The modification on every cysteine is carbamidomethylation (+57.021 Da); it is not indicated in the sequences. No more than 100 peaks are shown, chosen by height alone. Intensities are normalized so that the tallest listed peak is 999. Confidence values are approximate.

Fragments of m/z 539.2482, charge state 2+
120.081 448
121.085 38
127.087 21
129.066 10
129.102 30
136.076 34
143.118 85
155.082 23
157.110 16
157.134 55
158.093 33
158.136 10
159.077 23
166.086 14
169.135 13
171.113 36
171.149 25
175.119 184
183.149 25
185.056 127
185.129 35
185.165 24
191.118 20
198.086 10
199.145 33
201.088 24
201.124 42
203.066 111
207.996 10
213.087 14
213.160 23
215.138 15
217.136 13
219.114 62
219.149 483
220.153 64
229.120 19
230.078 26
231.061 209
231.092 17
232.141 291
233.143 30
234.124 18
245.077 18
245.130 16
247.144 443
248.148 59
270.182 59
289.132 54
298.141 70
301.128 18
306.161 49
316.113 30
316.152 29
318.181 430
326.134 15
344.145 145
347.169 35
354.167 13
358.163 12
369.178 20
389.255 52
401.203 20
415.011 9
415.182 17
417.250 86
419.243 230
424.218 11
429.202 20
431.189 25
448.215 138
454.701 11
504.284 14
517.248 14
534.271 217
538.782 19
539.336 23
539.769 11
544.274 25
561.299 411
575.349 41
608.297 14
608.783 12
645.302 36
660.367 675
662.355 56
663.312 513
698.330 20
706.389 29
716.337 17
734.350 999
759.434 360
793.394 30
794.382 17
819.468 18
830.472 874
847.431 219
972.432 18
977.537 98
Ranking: {"DN[+0.9840]LAEDIMR": "confident, 99%"}
Modified residues: deamidation on N2 | Theoretical neutral mass: 1076.4808 Da | Intensity explained: 32% | Backbone bonds with an ion: 7 of 8 | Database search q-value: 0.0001 | Observed mass: 1076.482 Da | Stretches of unproven order: D1-N2
Ions assigned: 157.110 [y1-H2O]; 158.093 [y1-NH3]; 175.119 [y1]; 203.066 [a2]; 231.061 [b2]; 289.132 [y2-NH3]; 306.161 [y2]; 316.113 [internal-AED]; 316.152 [a3]; 326.134 [b3-H2O]; 344.145 [b3]; 358.163 [internal-EDI]; 415.182 [b4]; 419.243 [y3]; 424.218 [y7++]; 517.248 [y4-NH3]; 534.271 [y4]; 645.302 [y5-H2O]; 663.312 [y5]; 716.337 [y6-H2O]; 734.350 [y6]; 847.431 [y7]

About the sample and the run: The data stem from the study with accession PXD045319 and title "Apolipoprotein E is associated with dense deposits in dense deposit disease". Species sampled: Homo sapiens. FFPE kidney sections; glomeruli laser-microdissected, heat-extracted in Tris/zwittergent, reduced (TCEP), alkylated, trypsin/LysC digested; nanoLC C18 80-min gradient, DDA on Orbitrap Exploris 480 or Q Exactive HF. Recorded for this sample: material: laser-microdissected glomeruli (FFPE kidney biopsy). Protease used: trypsin.